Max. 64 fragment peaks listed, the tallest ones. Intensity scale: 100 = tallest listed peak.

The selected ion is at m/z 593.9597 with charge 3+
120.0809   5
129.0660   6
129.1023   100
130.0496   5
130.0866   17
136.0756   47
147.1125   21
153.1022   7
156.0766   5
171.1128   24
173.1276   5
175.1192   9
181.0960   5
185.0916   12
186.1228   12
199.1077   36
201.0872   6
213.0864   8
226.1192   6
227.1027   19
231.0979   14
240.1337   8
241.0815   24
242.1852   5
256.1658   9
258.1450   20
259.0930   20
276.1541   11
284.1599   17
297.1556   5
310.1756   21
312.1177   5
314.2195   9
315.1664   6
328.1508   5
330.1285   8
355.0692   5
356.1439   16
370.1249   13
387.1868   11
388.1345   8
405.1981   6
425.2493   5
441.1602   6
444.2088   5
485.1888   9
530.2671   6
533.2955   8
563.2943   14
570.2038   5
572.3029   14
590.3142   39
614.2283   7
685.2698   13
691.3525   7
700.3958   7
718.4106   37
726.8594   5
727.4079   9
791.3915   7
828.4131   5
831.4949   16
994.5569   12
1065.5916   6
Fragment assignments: y(1) +K 147.1125, y(2) +E 276.1541, y(3) +E 405.1981, y(4) +K 533.2955, y(5) +G 590.3142, y(6) +K 718.4106, y(7) +I 831.4949, y(8) +Y 994.5569, y(9) +A 1065.5916, y(12)²⁺ +EEE 726.8594, y(13)²⁺ +E 791.3915, b(2) +TP 199.1077, b(3) +E 328.1508, y(1)-H2O 129.1023, y(1)-NH3 130.0866, y(2)-H2O 258.1450, y(3)-H2O 387.1868, y(5)-H2O 572.3029, y(6)-H2O 700.3958, b(2)-H2O 181.0960, a(2) 171.1128, int(KG) 186.1228, int(EA) 201.0872, int(PE) 227.1027, int(EE-CO) 231.0979, int(EE-H2O) 241.0815, int(IK) 242.1852, int(EE) 259.0930, int(GKE-H2O) 297.1556, int(EEA-H2O) 312.1177, int(KGK) 314.2195, int(GKE) 315.1664, int(EEA) 330.1285, int(PEE) 356.1439, int(EEE-H2O) 370.1249, int(EEE) 388.1345, int(GKEE) 444.2088, int(PEEE) 485.1888, int(PEEEE) 614.2283, int(PEEEEA) 685.2698, imm. Y 136.0756
Candidates:
  TPEEEEAYIKGKEEK, probability 99%
Theoretical neutral mass: 1778.8574 Da; Precursor mass error: -0.1 ppm; Backbone bonds with an ion: 11 of 14; Observed mass: 1778.857 Da; Order not shown by the fragments: T1-P2

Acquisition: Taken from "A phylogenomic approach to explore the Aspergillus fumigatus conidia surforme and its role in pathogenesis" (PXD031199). The sample: material: conidial surface peptides (trypsin shaving); medium: potato dextrose agar. Proteolysis was carried out with trypsin. Data were collected on Q Exactive HF.